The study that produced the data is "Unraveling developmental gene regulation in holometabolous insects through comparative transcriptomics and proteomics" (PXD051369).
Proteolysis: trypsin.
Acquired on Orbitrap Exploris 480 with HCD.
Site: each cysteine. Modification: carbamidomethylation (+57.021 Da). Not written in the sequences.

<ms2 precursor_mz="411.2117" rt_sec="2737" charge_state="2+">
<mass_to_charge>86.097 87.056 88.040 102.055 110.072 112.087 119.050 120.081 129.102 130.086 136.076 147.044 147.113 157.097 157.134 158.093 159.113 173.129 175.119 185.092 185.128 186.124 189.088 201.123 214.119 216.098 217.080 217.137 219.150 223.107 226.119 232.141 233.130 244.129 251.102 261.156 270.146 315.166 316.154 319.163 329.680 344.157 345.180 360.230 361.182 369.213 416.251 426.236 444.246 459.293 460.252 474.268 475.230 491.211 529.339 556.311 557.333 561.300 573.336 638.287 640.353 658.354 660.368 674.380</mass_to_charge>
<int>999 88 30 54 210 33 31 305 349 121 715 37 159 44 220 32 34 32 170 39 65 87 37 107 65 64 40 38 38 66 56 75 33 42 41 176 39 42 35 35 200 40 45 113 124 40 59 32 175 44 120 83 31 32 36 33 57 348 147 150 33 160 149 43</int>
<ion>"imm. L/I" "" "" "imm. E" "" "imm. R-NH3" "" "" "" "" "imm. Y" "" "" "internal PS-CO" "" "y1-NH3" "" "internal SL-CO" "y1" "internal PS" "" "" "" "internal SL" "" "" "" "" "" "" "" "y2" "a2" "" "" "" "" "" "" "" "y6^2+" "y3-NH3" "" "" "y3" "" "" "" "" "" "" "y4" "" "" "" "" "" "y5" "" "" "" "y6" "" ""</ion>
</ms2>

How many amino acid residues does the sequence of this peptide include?
Peptide length = 7 residues.

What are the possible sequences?
YPSLEGR
How sure: firm
Probably mixed in: KSEVITNVVNK [z=3] - y1 147.113, y2 261.156, b3 345.180, b4 444.246, y4 459.293, b5 557.333, y5 573.336, y6 674.380